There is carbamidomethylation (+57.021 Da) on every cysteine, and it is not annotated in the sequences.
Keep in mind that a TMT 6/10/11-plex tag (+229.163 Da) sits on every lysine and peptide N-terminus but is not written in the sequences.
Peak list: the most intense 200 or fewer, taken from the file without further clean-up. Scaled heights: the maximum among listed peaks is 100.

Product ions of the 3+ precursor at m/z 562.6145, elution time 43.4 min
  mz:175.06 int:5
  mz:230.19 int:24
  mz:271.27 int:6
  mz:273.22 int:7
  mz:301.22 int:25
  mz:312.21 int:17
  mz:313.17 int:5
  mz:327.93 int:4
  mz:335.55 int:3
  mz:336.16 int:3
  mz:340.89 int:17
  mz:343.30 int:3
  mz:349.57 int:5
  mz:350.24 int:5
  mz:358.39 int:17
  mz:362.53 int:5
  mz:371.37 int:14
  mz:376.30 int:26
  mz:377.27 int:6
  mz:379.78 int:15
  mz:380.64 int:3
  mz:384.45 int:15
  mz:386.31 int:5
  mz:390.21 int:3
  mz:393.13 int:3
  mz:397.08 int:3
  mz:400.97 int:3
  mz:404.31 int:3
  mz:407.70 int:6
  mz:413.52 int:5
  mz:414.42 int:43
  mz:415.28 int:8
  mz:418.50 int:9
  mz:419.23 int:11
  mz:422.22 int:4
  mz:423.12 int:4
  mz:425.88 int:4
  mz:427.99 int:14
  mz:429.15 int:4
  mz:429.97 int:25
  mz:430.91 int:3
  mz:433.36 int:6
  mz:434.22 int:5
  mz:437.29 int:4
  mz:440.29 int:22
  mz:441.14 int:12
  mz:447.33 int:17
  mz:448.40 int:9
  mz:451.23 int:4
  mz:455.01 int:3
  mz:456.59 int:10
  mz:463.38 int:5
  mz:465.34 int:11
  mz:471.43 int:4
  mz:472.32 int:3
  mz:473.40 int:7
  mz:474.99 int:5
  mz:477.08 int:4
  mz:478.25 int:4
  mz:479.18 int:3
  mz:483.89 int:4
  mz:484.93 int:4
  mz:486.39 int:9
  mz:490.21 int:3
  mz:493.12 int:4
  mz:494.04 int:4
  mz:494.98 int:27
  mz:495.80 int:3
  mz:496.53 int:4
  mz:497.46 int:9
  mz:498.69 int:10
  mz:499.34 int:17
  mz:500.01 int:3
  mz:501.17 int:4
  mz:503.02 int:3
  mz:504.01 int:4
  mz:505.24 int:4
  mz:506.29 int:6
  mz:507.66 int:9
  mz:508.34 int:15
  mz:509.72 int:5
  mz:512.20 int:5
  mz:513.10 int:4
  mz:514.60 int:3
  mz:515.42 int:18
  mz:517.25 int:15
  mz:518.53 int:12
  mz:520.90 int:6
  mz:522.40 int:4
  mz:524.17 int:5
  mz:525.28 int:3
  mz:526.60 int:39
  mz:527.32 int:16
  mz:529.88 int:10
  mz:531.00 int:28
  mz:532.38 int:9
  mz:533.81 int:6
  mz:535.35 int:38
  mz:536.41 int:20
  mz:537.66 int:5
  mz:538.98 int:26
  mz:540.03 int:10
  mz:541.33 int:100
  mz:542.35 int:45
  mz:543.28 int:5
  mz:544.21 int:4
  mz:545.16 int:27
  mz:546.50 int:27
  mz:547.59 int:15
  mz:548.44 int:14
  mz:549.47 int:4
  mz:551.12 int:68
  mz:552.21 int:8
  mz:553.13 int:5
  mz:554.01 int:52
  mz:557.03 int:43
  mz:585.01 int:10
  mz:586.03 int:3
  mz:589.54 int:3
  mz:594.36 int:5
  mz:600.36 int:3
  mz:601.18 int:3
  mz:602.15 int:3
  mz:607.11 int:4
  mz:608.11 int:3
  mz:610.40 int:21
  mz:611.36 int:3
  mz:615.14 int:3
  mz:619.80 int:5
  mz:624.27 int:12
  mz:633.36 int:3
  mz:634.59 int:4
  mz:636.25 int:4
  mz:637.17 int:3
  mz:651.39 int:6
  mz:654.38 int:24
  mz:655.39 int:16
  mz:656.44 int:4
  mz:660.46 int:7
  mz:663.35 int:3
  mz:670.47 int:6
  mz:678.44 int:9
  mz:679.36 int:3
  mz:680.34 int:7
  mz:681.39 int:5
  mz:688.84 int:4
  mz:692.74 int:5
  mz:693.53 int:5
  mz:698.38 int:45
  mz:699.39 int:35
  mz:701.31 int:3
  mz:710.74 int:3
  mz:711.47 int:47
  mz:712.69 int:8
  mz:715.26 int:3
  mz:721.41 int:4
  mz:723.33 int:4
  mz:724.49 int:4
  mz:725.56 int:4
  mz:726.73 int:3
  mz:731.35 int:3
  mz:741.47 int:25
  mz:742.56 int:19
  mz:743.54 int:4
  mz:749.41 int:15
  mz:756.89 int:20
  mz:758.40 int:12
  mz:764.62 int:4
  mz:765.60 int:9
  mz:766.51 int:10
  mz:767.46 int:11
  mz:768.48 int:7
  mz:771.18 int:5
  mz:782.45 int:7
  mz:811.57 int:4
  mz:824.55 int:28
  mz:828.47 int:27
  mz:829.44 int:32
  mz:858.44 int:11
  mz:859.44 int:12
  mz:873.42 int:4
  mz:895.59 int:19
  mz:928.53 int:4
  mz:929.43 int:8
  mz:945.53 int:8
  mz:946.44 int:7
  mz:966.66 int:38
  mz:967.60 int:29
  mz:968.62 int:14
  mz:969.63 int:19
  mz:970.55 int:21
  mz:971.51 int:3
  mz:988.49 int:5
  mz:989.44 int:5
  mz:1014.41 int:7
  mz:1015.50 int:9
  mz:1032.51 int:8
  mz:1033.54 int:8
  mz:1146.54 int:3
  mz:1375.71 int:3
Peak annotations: 175.06 is y1 +R | 312.21 is y2 +H | 440.29 is y3 +Q | 541.33 is y4 +T | 654.38 is y5 +L | 741.47 is y6 +S | 371.37 is y6++ | 828.47 is y7 +S | 414.42 is y7++ | 988.49 is y8 +C | 494.98 is y8++ | 301.22 is b1 +A | 535.35 is b3 +FS | 698.38 is b4 +Y | 858.44 is b5 +C | 945.53 is b6 +S | 1032.51 is b7 +S | 273.22 is a1 | 557.03 is precursor-H2O+++ | 542.35 is y4 iso1
Peptide: AFSYCSSLTQHR
Conf.: almost certain
Modified residues: only the fixed ones
Formula: C70[13C]4H113N20[15N]O22S
Calculated monoisotopic mass: 1684.8194 Da
Precursor mass error: +1.3 ppm
Share of listed intensity explained: 24%
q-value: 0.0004
Protein: Zinc finger protein 184 (ZNF184, Q99676)
Position in protein: 482-493
Order taken from the database: F2-S3

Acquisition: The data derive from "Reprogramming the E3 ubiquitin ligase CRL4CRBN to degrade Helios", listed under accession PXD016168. Sample: Homo sapiens. The sample: run type: fraction series; strain: Jurkat; material: cells; health: T-cell acute lymphoblastic leukemia cell line; time: 4 hours; tmt channels: vehicle (DMSO) x3, ALV1 1 µM, ALV2 1 µM; fraction: 10. Digested with trypsin. The fragmentation method was CID, and the measurements were made on Orbitrap Fusion Lumos. Expect fragment mass errors of up to 0.5 m/z.